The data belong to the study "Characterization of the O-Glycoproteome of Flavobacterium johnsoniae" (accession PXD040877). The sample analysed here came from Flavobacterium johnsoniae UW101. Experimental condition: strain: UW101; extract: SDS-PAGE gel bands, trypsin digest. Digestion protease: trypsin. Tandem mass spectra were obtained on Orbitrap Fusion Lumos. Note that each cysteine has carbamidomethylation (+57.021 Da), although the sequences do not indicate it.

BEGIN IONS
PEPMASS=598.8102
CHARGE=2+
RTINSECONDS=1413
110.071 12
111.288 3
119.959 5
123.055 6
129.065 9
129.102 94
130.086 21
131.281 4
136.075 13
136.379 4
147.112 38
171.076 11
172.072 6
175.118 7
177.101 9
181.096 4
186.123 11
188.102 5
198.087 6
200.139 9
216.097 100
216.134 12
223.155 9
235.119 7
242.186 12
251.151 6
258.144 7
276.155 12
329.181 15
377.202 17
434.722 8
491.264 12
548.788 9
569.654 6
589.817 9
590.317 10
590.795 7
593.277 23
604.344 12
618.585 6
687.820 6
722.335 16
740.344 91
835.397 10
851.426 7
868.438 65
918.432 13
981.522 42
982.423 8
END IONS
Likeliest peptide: TNLKFSETEK
Conf.: 99%
Modifications: none
Molecular formula: C52H85N13O19
Bonds covered: 7 of 9
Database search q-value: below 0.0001
Source protein: Hypothetical lipoprotein (Fjoh_0661, A5FM69)
Residues: 32-41
Neutral mass: 1195.606 Da
Peak annotations: y1 +K (147.112) | y2 +E (276.155) | y3 +T (377.202) | y5 +SE (593.277) | y6 +F (740.344) | y7 +K (868.438) | y7++ (434.722) | y8 +L (981.522) | y8++ (491.264) | b2 +TN (216.097) | b3 +L (329.181) | b5 +KF (604.344) | y1-H2O (129.102) | y1-NH3 (130.086) | y2-H2O (258.144) | y6-H2O (722.335) | b2-H2O (198.087) | a2 (188.102) | internal LK (242.186)